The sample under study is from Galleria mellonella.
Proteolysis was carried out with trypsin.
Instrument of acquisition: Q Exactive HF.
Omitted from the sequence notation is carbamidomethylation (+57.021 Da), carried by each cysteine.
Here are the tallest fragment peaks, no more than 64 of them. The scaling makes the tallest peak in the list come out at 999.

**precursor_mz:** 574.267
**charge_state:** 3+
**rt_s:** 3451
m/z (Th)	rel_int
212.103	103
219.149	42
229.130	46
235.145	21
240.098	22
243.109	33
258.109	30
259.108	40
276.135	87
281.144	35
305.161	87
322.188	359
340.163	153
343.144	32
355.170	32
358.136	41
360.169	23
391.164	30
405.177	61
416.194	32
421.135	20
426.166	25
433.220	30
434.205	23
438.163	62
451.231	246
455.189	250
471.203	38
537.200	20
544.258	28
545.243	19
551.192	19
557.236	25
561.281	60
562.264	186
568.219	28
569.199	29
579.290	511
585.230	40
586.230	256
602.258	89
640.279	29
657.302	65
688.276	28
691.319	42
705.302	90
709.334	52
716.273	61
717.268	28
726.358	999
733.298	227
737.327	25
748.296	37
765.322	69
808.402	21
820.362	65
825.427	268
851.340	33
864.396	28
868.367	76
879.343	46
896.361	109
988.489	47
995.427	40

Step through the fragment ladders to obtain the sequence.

For precursor m/z 574.267 and charge 3+: neutral mass 1719.779 Da.

y ladder as read from the C-terminus, with water plus a proton (19.018) as the base:
y2 322.188: +303.170 = a gap, perhaps F + R
y3 451.231: +129.043 = E
y4 579.290: +128.059 = Q
y5 726.358: +147.068 = F
y6 825.427: +99.069 = V
y7 988.489: +163.062 = Y
Spacing between the final y ion and MH+: 732.30 = a gap, left open

b ladder, starting at 1.007 for a proton, read from the N-terminus:
b? 343.144: +342.137 = a gap, left open
b? 471.203: +128.059 = Q
b? 586.230: +115.027 = D
b? 733.298: +147.068 = F
b? 896.361: +163.063 = Y
b? 995.427: +99.066 = V

The steps fix <342.137>QDFYVFQE<303.170>, where a mass stands for residues that they leave open.

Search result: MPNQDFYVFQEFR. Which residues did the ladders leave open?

MPN accounts for the 342.137 gap (calc. 342.136).
FR accounts for the 303.170 gap (calc. 303.170).
Peptide mass: 1719.772 Da (calculated).

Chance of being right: 0.99
Peak labels: 322.188 y2; 451.231 y3; 579.290 y4; 726.358 y5; 825.427 y6; 988.489 y7; 343.144 b3; 471.203 b4; 586.230 b5; 733.298 b6; 896.361 b7; 995.427 b8; 305.161 y2-17; 433.220 y3-18; 434.205 y3-17; 561.281 y4-18; 562.264 y4-17; 281.144 y4-18(2+); 709.334 y5-17; 355.170 y5-17(2+); 808.402 y6-17; 568.219 b5-18; 569.199 b5-17; 716.273 b6-17; 879.343 b7-17; 705.302 a6; 868.367 a7; 212.103 int PN; 240.098 int QE-18; 243.109 int NQ; 258.109 int QE; 276.135 int FQ; 340.163 int PNQ; 358.136 int NQD; 391.164 int QDF; 405.177 int FQE; 426.166 int DFY; 455.189 int PNQD; 602.258 int PNQDF; 765.322 int PNQDFY